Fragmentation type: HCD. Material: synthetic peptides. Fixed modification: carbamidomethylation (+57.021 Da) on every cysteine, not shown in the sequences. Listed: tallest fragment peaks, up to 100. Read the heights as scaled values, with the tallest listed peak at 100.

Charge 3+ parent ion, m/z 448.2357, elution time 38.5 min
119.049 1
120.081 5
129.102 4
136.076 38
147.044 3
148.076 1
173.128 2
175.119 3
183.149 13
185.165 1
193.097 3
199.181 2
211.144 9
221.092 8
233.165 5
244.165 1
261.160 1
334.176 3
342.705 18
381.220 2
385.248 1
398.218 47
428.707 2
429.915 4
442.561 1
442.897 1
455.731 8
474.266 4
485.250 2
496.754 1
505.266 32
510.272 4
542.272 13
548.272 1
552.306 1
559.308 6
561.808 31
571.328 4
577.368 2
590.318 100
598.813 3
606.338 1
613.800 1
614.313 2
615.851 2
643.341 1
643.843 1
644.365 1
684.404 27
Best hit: YGIVDYRGMLR
Confidence in the match: 99%
Other candidates: none
Elemental formula: C60H95N17O16S
Calculated monoisotopic mass: 1341.6863 Da
Error: -0.8 ppm
Observed mass: 1341.685 Da
Residues whose order the peaks leave open: Y6-L10
Identified fragments: y1 +R 175.119; y6(2+) 398.218; y7(2+) +D 455.731; y8(2+) +V 505.266; y9(2+) +I 561.808; y10(2+) +G 590.318; b2 +YG 221.092; b3 +I 334.176; b5 +VD 548.272; y8-17(2+) 496.754; a2 193.097; precursor-17(3+) 442.561; Y immonium 136.076; precursor-17(3+) 13C 442.897